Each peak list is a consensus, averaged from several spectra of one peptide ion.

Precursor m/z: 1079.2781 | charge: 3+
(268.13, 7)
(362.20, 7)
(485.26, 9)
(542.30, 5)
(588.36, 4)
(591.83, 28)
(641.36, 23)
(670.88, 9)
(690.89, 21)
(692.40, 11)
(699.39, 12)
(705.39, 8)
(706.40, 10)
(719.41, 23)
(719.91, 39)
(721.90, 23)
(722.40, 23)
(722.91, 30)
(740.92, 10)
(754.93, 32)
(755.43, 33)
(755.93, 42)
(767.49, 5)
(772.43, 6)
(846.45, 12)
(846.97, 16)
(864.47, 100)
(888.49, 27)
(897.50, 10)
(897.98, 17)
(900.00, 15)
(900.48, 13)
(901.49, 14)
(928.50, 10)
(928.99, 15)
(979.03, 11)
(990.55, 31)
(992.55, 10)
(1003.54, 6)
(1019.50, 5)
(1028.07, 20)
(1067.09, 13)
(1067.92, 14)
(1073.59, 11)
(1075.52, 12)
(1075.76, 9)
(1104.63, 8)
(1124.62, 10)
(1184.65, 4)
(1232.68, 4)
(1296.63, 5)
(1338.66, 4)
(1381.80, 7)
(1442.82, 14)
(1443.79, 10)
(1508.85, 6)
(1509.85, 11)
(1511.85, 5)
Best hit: LALLKPMGQMVVVGAPSTPLELPAYAIITGGK
Chance of being right: 0.90
Other contenders: none
Modified residues: none | Molecular formula: C149H251N35O40S2 | Calculated monoisotopic mass: 3234.8124 Da | Matched intensity: 69% | Bonds covered: 14 of 31 | Stretches of unproven order: L1-M7, G8-M10, P16-S17, P19-L20, P23-A26, T29-K32
Matched peaks: 362.20 -> y4, 542.30 -> b10++, 588.36 -> y6, 591.83 -> b11++, 641.36 -> b12++, 690.89 -> b13++, 719.41 -> b14++, 719.91 -> b14++ isotope, 721.90 -> y14++, 722.40 -> y14++ isotope, 722.91 -> y14++ 2nd isotope, 754.93 -> b15++, 755.43 -> b15++ isotope, 755.93 -> b15++ 2nd isotope, 767.49 -> b7, 772.43 -> y15++, 846.97 -> b17++, 864.47 -> y17++, 888.49 -> b18-H2O++, 897.50 -> b18++, 900.00 -> y18++, 928.50 -> y19++, 928.99 -> y19++ isotope, 990.55 -> y10, 1067.09 -> b21++, 1073.59 -> precursor-NH3+++, 1232.68 -> y12, 1442.82 -> y14, 1508.85 -> b15

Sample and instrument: Species of origin: Zea mays. Dissociation method: CID.